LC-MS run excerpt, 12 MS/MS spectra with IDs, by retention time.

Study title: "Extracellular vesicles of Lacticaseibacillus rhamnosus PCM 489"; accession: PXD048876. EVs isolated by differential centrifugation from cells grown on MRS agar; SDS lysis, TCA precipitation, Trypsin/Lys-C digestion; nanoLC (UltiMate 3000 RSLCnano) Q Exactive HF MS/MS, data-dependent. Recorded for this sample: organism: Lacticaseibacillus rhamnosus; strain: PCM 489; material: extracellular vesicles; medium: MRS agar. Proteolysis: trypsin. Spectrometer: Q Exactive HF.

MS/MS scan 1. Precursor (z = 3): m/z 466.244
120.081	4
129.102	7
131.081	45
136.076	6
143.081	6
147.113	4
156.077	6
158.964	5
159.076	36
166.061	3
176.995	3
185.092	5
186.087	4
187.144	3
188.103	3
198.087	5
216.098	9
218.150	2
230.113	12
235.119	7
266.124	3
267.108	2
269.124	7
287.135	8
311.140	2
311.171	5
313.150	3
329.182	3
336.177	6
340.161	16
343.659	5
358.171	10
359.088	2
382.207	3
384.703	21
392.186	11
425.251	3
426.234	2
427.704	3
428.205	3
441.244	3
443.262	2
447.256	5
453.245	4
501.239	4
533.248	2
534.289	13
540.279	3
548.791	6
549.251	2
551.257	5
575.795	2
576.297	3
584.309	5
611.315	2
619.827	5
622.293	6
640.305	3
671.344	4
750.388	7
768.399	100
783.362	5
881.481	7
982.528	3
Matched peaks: 147.11 [y1 +K]; 218.15 [y2 +A]; 447.26 [y5 +TGA]; 534.29 [y6 +S]; 671.34 [y7 +H]; 336.18 [y7++]; 768.40 [y8 +P]; 384.70 [y8++]; 881.48 [y9 +I]; 441.24 [y9++]; 982.53 [y10 +T]; 548.79 [y11++ +N]; 584.31 [y12++ +A]; 619.83 [y13++ +A]; 159.08 [b2 +SA]; 230.11 [b3 +A]; 129.10 [y1-H2O]; 329.18 [y4-NH3]; 750.39 [y8-H2O]; 540.28 [y11-NH3++]; 575.80 [y12-NH3++]; 611.32 [b7-H2O]; 131.08 [a2]; 143.08 [AA internal]; 186.09 [AN internal]; 188.10 [NT-CO internal]; 198.09 [NT-H2O internal]; 216.10 [NT internal]; 235.12 [PH internal]; 269.12 [ANT-H2O internal]; 287.14 [ANT internal]; 358.17 [AANT internal]; 426.23 [NTIP internal]; 551.26 [PHSTGA internal]; 576.30 [y12-NH3++ 13C]
Ranked matches:
#1 SAAANTIPHSTGAAK: 0.99
Theoretical neutral mass: 1395.7106 Da | Backbone bonds with an ion: 11 of 14 | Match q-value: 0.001 | Residues whose order the peaks leave open: S1-A2, T11-A13

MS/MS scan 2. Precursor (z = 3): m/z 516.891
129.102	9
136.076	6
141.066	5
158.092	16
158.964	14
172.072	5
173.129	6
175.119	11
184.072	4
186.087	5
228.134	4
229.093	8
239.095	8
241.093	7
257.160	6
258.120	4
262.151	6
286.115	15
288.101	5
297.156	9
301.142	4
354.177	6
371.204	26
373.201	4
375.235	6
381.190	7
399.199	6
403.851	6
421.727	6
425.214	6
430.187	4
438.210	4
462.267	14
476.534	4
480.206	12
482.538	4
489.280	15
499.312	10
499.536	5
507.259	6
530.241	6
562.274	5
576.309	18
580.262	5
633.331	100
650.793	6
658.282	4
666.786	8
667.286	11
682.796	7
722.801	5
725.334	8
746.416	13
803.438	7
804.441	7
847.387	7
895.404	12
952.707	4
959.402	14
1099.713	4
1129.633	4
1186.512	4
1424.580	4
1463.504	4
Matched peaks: 175.12 [y1 +R]; 262.15 [y2 +S]; 425.21 [y3 +Y]; 562.27 [y4 +H]; 725.33 [y5 +Y]; 959.40 [y7 +SM[+15.9949]]; 480.21 [y7++]; 580.26 [y9++ +TV]; 186.09 [b2 +NA]; 895.40 [y7-CH4SO]; 158.09 [a2]; 136.08 [immonium Y]
Ranked matches:
#1 NAGM[+15.9949]TVSM[+15.9949]YHYSR: 0.95
Theoretical neutral mass: 1547.6497 Da | Backbone bonds with an ion: 8 of 12 | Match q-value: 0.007 | Residues whose order the peaks leave open: N1-A2, G3-M4, T5-V6, S7-M8

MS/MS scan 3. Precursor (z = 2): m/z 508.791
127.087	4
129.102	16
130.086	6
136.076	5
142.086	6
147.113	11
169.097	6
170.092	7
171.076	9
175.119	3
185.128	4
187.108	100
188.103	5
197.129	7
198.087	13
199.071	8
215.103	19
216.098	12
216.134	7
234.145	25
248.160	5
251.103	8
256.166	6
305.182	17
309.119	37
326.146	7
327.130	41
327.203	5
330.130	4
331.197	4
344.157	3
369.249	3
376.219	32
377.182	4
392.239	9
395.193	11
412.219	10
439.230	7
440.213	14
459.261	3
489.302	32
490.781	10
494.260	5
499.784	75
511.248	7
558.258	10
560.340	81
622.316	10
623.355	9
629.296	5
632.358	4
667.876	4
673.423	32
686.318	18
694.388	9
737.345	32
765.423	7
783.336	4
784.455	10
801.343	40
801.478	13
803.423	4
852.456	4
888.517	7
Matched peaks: 147.11 [y1 +K]; 234.15 [y2 +S]; 305.18 [y3 +A]; 376.22 [y4 +A]; 489.30 [y5 +L]; 560.34 [y6 +A]; 673.42 [y7 +I]; 801.48 [y8 +Q]; 888.52 [y9 +S]; 216.10 [b2 +QS]; 344.16 [b3 +Q]; 129.10 [y1-H2O]; 130.09 [y1-NH3]; 216.13 [y2-H2O]; 784.46 [y8-NH3]; 392.24 [y8-H2O++]; 198.09 [b2-H2O]; 199.07 [b2-NH3]; 326.15 [b3-H2O]; 327.13 [b3-NH3]; 439.23 [b4-H2O]; 440.21 [b4-NH3]; 511.25 [b5-NH3]; 623.36 [b6-H2O]; 694.39 [b7-H2O]; 765.42 [b8-H2O]; 852.46 [b9-H2O]; 188.10 [a2]; 499.78 [parent-H2O++]; 185.13 [IA internal]; 256.17 [ALA internal]; 327.20 [ALAA internal]; 369.25 [IALA internal]
Ranked matches:
#1 QSQIALAASK: 0.99
Theoretical neutral mass: 1015.5662 Da | Backbone bonds with an ion: 9 of 9 | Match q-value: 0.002 | Residues whose order the peaks leave open: none

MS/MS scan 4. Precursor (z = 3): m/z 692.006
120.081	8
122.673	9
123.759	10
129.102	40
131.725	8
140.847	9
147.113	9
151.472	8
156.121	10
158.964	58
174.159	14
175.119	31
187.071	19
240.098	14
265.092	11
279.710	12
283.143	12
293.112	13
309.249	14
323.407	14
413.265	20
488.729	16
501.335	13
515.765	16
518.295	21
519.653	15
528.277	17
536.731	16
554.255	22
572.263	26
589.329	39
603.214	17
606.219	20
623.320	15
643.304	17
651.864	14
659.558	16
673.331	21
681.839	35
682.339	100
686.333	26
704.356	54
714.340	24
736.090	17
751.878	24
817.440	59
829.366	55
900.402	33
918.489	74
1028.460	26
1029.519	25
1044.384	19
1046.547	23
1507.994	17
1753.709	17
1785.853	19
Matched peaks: 147.11 [y1 +K]; 518.30 [y4 +NKE]; 589.33 [y5 +A]; 704.36 [y6 +D]; 817.44 [y7 +I]; 918.49 [y8 +T]; 1046.55 [y9 +Q]; 623.32 [y11++ +AQ]; 751.88 [y14++ +AAD]; 187.07 [b2 +AD]; 572.26 [b6]; 643.30 [b7 +A]; 714.34 [b8 +A]; 829.37 [b9 +D]; 900.40 [b10 +A]; 1028.46 [b11 +Q]; 129.10 [y1-H2O]; 1029.52 [y9-NH3]; 240.10 [b3-H2O]; 554.26 [b6-H2O]; 686.33 [parent-NH3+++]
Ranked matches:
#1 ADADKAAADAQQTIDANKEK: 0.99
Theoretical neutral mass: 2072.9974 Da | Backbone bonds with an ion: 13 of 19 | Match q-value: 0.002 | Residues whose order the peaks leave open: A1-D2, A3-A6, N17-E19

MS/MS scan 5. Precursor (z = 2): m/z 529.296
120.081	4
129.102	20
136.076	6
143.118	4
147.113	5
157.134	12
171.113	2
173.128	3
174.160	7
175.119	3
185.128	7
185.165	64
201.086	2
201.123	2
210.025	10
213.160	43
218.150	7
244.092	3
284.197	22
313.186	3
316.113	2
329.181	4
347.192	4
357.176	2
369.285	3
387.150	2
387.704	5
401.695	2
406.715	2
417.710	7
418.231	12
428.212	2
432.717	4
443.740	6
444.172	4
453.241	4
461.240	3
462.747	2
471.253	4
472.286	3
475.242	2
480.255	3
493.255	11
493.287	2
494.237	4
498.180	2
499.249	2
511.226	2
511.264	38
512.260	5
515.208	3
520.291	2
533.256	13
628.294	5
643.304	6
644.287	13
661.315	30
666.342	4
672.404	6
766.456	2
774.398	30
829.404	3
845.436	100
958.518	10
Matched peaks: 147.11 [y1 +K]; 218.15 [y2 +A]; 347.19 [y3 +E]; 418.23 [y4 +A]; 533.26 [y5 +D]; 661.32 [y6 +Q]; 774.40 [y7 +I]; 387.70 [y7++]; 845.44 [y8 +A]; 958.52 [y9 +L]; 213.16 [b2 +VL]; 284.20 [b3 +A]; 129.10 [y1-H2O]; 201.12 [y2-NH3]; 329.18 [y3-H2O]; 643.30 [y6-H2O]; 644.29 [y6-NH3]; 471.25 [y9-NH3++]; 185.17 [a2]; 520.29 [parent-H2O++]; 157.13 [LA-CO internal]; 185.13 [LA internal]; 201.09 [AE internal]; 244.09 [QD internal]; 313.19 [AIQ internal]; 316.11 [DAE internal]; 357.18 [IQD internal]; 387.15 [DAEA internal]; 428.21 [AIQD internal]; 444.17 [QDAE internal]
Ranked matches:
#1 VLAIQDAEAK: 0.99
Theoretical neutral mass: 1056.5815 Da | Backbone bonds with an ion: 9 of 9 | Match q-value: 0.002 | Residues whose order the peaks leave open: none

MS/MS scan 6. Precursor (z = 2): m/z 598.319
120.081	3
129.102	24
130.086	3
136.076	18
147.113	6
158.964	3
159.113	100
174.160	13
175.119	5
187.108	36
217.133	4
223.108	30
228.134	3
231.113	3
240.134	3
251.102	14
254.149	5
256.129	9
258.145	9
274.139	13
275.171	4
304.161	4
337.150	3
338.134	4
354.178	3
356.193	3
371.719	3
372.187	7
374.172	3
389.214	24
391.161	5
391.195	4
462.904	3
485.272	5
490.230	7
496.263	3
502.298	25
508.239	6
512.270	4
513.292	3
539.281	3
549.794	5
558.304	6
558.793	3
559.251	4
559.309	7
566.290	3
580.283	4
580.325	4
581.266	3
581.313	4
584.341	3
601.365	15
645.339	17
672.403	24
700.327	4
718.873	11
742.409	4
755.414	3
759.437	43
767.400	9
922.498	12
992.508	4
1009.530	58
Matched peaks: 147.11 [y1 +K]; 275.17 [y2 +Q]; 389.21 [y3 +N]; 502.30 [y4 +I]; 601.37 [y5 +V]; 672.40 [y6 +A]; 759.44 [y7 +S]; 922.50 [y8 +Y]; 1009.53 [y9 +S]; 187.11 [b2 +SV]; 274.14 [b3 +S]; 129.10 [y1-H2O]; 130.09 [y1-NH3]; 258.15 [y2-NH3]; 372.19 [y3-NH3]; 485.27 [y4-NH3]; 584.34 [y5-NH3]; 742.41 [y7-NH3]; 992.51 [y9-NH3]; 496.26 [y9-H2O++]; 256.13 [b3-H2O]; 159.11 [a2]; 223.11 [SY-CO internal]; 228.13 [IN internal]; 251.10 [SY internal]; 338.13 [SYS internal]; 356.19 [INQ internal]; 136.08 [immonium Y]
Ranked matches:
#1 SVSYSAVINQK: 0.99
Theoretical neutral mass: 1194.6245 Da | Backbone bonds with an ion: 9 of 10 | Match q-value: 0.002 | Residues whose order the peaks leave open: S1-V2

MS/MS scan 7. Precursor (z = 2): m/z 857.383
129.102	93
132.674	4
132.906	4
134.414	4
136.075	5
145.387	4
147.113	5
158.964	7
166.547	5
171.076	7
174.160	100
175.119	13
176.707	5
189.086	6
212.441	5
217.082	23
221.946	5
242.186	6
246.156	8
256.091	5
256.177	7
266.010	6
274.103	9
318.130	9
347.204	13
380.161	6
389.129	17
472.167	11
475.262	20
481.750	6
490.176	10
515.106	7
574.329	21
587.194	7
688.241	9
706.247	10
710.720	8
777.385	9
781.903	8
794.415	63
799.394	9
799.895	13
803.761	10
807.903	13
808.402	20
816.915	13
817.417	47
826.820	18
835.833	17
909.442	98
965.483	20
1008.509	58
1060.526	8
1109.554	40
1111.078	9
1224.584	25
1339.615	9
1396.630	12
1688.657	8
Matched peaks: 175.12 [y1 +R]; 246.16 [y2 +A]; 347.20 [y3 +T]; 475.26 [y4 +Q]; 574.33 [y5 +V]; 794.42 [y7 +GY]; 909.44 [y8 +D]; 1008.51 [y9 +V]; 1109.55 [y10 +T]; 1224.58 [y11 +D]; 1339.62 [y12 +D]; 1396.63 [y13 +G]; 217.08 [b2 +TD]; 318.13 [b3 +T]; 490.18 [b5 +GD]; 706.25 [b7 +DT]; 777.39 [y7-NH3]; 472.17 [b5-H2O]; 587.19 [b6-H2O]; 688.24 [b7-H2O]; 189.09 [a2]; 256.09 [DTG-H2O internal]; 274.10 [DTG internal]; 389.13 [DTGD internal]; 136.08 [immonium Y]
Ranked matches:
#1 TDTGDDTVDGYVQTAR: 0.99
Theoretical neutral mass: 1712.7489 Da | Backbone bonds with an ion: 13 of 15 | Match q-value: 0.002 | Residues whose order the peaks leave open: T1-D2, G10-Y11

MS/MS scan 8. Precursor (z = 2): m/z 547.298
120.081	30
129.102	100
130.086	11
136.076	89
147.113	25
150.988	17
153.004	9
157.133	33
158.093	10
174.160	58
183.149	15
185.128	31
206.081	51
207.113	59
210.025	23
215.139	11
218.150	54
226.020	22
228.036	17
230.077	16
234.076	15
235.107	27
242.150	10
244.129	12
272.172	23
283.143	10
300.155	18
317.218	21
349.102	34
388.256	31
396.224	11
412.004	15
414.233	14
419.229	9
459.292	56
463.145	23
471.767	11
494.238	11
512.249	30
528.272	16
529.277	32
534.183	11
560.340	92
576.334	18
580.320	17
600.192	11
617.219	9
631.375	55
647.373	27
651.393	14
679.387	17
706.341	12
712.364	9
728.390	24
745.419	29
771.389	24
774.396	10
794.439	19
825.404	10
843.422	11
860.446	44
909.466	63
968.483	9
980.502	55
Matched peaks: 147.11 [y1 +K]; 576.33 [y5]; 647.37 [y6 +A]; 794.44 [y7 +F]; 909.47 [y8 +D]; 980.50 [y9 +A]; 185.13 [b2 +IA]; 300.16 [b3 +D]; 129.10 [y1-H2O]; 130.09 [y1-NH3]; 157.13 [a2]; 120.08 [immonium F]
Ranked matches:
#1 IADFASQLTK: 0.99
Theoretical neutral mass: 1092.5815 Da | Backbone bonds with an ion: 6 of 9 | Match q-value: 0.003 | Residues whose order the peaks leave open: S6-T9

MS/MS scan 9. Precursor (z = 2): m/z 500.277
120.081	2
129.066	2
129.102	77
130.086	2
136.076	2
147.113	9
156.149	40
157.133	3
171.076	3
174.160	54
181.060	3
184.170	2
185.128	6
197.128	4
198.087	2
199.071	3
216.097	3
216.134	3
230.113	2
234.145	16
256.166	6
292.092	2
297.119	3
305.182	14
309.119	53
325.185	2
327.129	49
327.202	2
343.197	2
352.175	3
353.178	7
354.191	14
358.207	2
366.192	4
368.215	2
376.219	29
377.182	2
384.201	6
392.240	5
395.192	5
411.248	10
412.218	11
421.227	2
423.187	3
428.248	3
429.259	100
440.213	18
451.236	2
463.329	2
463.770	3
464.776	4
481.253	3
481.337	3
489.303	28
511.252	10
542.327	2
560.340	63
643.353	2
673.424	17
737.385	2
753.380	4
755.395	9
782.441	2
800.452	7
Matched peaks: 147.11 [y1 +K]; 234.15 [y2 +S]; 305.18 [y3 +A]; 376.22 [y4 +A]; 489.30 [y5 +L]; 560.34 [y6 +A]; 673.42 [y7 +I]; 199.07 [b2 +[-17.0265]-QS]; 327.13 [b3 +Q]; 440.21 [b4 +I]; 511.25 [b5 +A]; 129.10 [y1-H2O]; 130.09 [y1-NH3]; 216.13 [y2-H2O]; 358.21 [y4-H2O]; 542.33 [y6-H2O]; 392.24 [y8-H2O++]; 181.06 [b2-H2O]; 309.12 [b3-H2O]; 423.19 [b4-NH3]; 171.08 [a2]; 412.22 [a4]; 157.13 [IA-CO internal]; 185.13 [IA internal]; 198.09 [SQ-H2O internal]; 216.10 [SQ internal]; 230.11 [AAS internal]; 256.17 [ALA internal]; 327.20 [ALAA internal]; 343.20 [LAAS internal]
Ranked matches:
#1 [-17.0265]-QSQIALAASK: 0.99
Theoretical neutral mass: 998.5397 Da | Backbone bonds with an ion: 8 of 9 | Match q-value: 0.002 | Residues whose order the peaks leave open: Q1-S2

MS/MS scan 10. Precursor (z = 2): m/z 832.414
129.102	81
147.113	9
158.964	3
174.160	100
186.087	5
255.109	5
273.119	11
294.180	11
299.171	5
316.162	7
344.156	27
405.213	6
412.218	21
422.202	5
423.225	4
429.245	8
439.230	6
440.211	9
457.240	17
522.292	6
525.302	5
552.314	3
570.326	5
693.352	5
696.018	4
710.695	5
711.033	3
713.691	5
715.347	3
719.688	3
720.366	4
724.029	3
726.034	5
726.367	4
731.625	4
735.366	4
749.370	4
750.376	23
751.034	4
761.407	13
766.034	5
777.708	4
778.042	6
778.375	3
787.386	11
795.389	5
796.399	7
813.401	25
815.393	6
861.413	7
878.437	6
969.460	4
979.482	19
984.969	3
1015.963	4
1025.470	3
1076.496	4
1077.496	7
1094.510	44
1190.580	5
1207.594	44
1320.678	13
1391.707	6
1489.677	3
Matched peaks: 147.11 [y1 +K]; 294.18 [y2 +F]; 423.23 [y3 +E]; 522.29 [y4 +V]; 693.35 [y6 +GN]; 750.38 [y7 +G]; 878.44 [y8 +Q]; 979.48 [y9 +T]; 1094.51 [y10 +D]; 1207.59 [y11 +I]; 1320.68 [y12 +L]; 1391.71 [y13 +A]; 273.12 [b3 +GTN]; 344.16 [b4 +A]; 457.24 [b5 +L]; 570.33 [b6 +I]; 129.10 [y1-H2O]; 405.21 [y3-H2O]; 861.41 [y8-NH3]; 1076.50 [y10-H2O]; 795.39 [y15-NH3++]; 255.11 [b3-H2O]; 439.23 [b5-H2O]; 440.21 [b5-NH3]; 552.31 [b6-H2O]; 316.16 [a4]; 429.25 [a5]; 186.09 [NA internal]; 299.17 [NAL internal]
Ranked matches:
#1 GTNALIDTQGGNVEFK: 0.90
Theoretical neutral mass: 1662.8213 Da | Backbone bonds with an ion: 12 of 15 | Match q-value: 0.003 | Residues whose order the peaks leave open: G1-N3, G11-N12

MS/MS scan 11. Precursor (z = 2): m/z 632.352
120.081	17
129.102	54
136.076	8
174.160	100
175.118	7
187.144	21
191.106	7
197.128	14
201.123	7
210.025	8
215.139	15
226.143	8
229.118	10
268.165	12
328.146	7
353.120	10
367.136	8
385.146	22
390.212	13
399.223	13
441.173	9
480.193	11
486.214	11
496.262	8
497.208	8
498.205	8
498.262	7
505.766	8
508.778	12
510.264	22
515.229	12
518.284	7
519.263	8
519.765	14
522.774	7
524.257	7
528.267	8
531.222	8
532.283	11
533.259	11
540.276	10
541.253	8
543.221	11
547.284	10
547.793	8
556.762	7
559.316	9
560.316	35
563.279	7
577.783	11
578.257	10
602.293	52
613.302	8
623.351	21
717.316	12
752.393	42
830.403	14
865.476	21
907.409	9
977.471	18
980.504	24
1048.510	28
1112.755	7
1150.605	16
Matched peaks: 175.12 [y1 +R]; 510.26 [y4 +ATY]; 623.35 [y5 +I]; 752.39 [y6 +E]; 865.48 [y7 +I]; 980.50 [y8 +D]; 1150.61 [y10 +GL]; 399.22 [b4]; 136.08 [immonium Y]
Ranked matches:
#1 LGLDIEIATYR: 0.98
Theoretical neutral mass: 1262.6871 Da | Backbone bonds with an ion: 7 of 10 | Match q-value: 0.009 | Residues whose order the peaks leave open: G2-L3, A8-Y10

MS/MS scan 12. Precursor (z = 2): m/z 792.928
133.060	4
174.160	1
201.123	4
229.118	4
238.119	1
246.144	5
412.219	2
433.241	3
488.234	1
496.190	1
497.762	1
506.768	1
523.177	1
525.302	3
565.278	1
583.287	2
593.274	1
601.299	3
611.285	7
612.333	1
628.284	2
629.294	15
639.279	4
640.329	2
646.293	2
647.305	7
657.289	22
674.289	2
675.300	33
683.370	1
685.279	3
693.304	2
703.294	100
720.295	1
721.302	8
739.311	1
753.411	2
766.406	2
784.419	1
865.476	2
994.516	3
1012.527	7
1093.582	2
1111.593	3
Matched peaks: 133.06 [y1 +N]; 246.14 [y2 +I]; 229.12 [b2 +DI]; 640.33 [b7]; 753.41 [b8 +L]; 1012.53 [b11 +SAT]; 1111.59 [b12 +V]; 994.52 [b11-H2O]; 1093.58 [b12-H2O]; 201.12 [a2]; 612.33 [a7]; 784.42 [parent-NH3++]
Ranked matches:
#1 DIPSAGVLSATVEVIN: 0.90
Theoretical neutral mass: 1583.8407 Da | Backbone bonds with an ion: 7 of 15 | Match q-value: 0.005 | Residues whose order the peaks leave open: D1-I2, P3-V7, S9-T11, E13-V14